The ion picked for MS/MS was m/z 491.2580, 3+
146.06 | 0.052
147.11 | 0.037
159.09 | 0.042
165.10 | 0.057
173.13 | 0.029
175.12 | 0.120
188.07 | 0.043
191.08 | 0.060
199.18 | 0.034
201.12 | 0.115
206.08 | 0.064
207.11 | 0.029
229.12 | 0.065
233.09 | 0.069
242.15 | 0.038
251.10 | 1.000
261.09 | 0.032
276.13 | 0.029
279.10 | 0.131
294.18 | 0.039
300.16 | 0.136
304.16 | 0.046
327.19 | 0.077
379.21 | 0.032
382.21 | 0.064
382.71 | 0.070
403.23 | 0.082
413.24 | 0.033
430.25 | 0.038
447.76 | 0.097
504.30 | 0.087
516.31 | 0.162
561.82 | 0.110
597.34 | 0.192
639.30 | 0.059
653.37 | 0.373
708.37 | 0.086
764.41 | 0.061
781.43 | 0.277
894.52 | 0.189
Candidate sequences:
1) DYADILQHLVER [0.99]
Modified residues: none
Error: +3.7 ppm
Share of listed intensity explained: 82%
Cleavages seen: 10 of 11
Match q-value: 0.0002
Observed mass: 1470.752 Da
Order not shown by the fragments: D1-Y2
Interpreted peaks: {"175.12": "y1", "304.16": "y2", "403.23": "y3", "516.31": "y4", "653.37": "y5", "327.19": "y5++", "781.43": "y6", "894.52": "y7", "447.76": "y7++", "504.30": "y8++", "561.82": "y9++", "597.34": "y10++", "279.10": "b2", "764.41": "y6-NH3", "382.21": "y6-H2O++", "382.71": "y6-NH3++", "261.09": "b2-H2O", "251.10": "a2", "201.12": "internal DI-CO", "229.12": "internal DI", "242.15": "internal LQ", "300.16": "internal ADI", "379.21": "internal LQH", "413.24": "internal ADIL"}

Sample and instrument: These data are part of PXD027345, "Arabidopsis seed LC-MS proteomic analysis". Organism: Arabidopsis thaliana. Recorded for this sample: strain: Columbia-0; material: germinating seeds; genotype: wild type; extract: total protein, chloroform/methanol precipitation, tryptic digest. The digest was prepared with trypsin. The spectra come from Q Exactive HF, and fragmentation was by HCD.